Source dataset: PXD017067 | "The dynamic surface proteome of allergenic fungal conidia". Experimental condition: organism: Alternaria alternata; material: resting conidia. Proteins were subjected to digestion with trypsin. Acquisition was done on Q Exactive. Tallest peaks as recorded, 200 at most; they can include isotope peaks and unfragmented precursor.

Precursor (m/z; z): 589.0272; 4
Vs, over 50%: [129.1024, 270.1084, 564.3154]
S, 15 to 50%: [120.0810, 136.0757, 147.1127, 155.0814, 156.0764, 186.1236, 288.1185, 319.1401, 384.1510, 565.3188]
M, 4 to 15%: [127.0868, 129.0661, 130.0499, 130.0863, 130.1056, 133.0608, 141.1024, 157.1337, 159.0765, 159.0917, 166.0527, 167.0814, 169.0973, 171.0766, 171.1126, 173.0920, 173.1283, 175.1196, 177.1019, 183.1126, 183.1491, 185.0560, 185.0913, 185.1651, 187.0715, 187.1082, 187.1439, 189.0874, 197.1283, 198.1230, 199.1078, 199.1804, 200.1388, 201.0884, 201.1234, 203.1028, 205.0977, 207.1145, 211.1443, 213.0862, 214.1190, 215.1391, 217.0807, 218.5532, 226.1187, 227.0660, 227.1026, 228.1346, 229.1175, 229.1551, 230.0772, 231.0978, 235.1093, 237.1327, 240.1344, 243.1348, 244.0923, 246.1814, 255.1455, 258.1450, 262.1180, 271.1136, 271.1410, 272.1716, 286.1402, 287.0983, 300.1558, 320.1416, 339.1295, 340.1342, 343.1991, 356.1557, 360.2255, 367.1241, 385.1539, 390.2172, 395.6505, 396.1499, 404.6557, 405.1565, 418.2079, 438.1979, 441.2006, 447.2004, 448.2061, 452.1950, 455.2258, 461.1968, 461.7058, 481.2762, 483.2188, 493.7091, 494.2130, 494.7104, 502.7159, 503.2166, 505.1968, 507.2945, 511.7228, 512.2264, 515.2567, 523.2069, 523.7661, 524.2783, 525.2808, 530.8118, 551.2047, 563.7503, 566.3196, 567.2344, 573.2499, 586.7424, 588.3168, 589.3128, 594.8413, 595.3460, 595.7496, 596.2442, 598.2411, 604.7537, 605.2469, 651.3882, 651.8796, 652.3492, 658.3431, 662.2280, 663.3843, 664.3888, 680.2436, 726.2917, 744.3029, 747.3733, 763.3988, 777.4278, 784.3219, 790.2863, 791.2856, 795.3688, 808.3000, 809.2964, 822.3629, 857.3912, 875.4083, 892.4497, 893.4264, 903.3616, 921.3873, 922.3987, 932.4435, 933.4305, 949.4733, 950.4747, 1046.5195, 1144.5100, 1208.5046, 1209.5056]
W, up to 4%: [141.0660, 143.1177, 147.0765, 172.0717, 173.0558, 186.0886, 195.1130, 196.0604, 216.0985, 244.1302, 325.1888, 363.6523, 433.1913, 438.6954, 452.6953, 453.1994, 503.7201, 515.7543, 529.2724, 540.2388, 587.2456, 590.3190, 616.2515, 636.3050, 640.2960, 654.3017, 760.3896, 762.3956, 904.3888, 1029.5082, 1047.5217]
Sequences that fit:
#1 EM(ox)HHEQLTEGVPGDNVGFNVK: firm, 98%
Molecular formula: C100H153N29O35S
Monoisotopic mass: 2352.0805 Da
Error: -0.3 ppm
Intensity explained: 50%
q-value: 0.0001
Order not fixed by the main ion series: E1-H4, E9-G10
Fragment matches: y(1)-H2O+ = 129.1024; y(5)+ = 564.3154; b(6)+++ = 270.1084; PGDN internal = 384.1510; imm F = 120.0810; GFN internal = 319.1401; TEG internal = 288.1185; y(5)+ iso1 = 565.3188; y(1)+ = 147.1127; y(9)+ = 949.4733; b(10)++ = 604.7537; b(6)-H2O++ = 395.6505; y(10)++ = 523.7661; y(1)-NH3+ = 130.0863; y(2)+ = 246.1814; y(3)+ = 360.2255; b(6)+ = 808.3000; y(9)-NH3+ = 932.4435; b(10)-H2O++ = 595.7496; b(8)-H2O++ = 502.7159; b(6)++ = 404.6557; b(7)+ = 921.3873; y(6)+ = 663.3843; y(4)+ = 507.2945; b(7)++ = 461.1968; PGDN internal iso1 = 385.1539; y(10)-NH3++ = 515.2567; b(8)-H2O++ iso1 = 503.2166; b(6)-H2O+ = 790.2863; b(2)-CH4SO+ = 213.0862; b(7)+ iso1 = 922.3987; NVGF internal = 418.2079; y(7)+ = 777.4278; y(3)-NH3+ = 343.1991; b(5)+ = 680.2436; PGDNV internal = 483.2188; b(6)-H2O++ iso1 = 396.1499; b(10)+ = 1208.5046; y(9)+ iso1 = 950.4747; a(4)+ = 523.2069; b(7)-H2O+ = 903.3616; NVG internal = 271.1410; y(10)+ = 1046.5195; b(6)-CH4SO+ = 744.3029; b(9)-H2O++ = 567.2344; b(8)++ iso1 = 512.2264; b(6)++ iso1 = 405.1565; b(6)-H2O+ iso1 = 791.2856; b(7)-CH4SO+ = 857.3912; y(1)-H2O+ iso1 = 130.1056; b(6)+ iso1 = 809.2964; b(5)-H2O+ = 662.2280; y(5)+ iso2 = 566.3196; y(6)+ iso1 = 664.3888; EGV internal = 286.1402; y(17)-NH3++ = 893.4264; GFN internal iso1 = 320.1416; GDN internal = 287.0983; b(7)-H2O++ = 452.1950; b(10)+ iso1 = 1209.5056; b(8)++ = 511.7228; b(4)+ = 551.2047; y(2)-NH3+ = 229.1551; y(8)+ = 892.4497; y(10)+ iso1 = 1047.5217; b(8)-H2O++ iso2 = 503.7201; y(10)-NH3+ = 1029.5082; b(7)-H2O++ iso2 = 453.1994; y(10)-NH3++ iso1 = 515.7543; y(7)-NH3+ = 760.3896; b(5)-CH4SO+ = 616.2515; b(7)-H2O++ iso1 = 452.6953; PGDNVG internal = 540.2388